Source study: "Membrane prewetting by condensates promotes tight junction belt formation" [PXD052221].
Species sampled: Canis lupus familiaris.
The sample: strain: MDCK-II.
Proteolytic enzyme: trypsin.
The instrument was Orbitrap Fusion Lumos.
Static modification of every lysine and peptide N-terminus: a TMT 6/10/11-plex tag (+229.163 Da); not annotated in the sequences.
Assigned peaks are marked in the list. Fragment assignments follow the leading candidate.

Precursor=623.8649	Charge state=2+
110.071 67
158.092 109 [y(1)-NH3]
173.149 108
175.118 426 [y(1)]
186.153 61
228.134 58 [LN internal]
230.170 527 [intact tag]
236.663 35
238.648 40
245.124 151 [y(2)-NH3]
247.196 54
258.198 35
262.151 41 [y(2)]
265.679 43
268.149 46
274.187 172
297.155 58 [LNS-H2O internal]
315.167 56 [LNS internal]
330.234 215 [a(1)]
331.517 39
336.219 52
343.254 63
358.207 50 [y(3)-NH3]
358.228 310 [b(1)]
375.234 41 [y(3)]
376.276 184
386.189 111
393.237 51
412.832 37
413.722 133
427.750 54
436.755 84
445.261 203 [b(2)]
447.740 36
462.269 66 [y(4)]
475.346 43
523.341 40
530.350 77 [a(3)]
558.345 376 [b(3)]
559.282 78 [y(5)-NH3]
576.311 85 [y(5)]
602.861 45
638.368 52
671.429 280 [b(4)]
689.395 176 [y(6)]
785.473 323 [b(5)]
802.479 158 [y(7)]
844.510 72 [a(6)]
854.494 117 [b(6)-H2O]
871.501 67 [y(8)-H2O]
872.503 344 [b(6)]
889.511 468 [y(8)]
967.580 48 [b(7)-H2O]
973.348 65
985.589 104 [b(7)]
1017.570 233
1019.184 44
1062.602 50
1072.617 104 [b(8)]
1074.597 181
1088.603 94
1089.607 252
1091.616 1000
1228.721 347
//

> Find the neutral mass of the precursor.
(m/z − 1.00728) × 2 = 1245.715 Da.

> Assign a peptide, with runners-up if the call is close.
QSILNSLSR
Confidence in the match: strong
Alternative assignments: nothing close

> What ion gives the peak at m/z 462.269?
The signal at m/z 462.269 is annotated y(4): the last 4 residues (SLSR), charge 1+.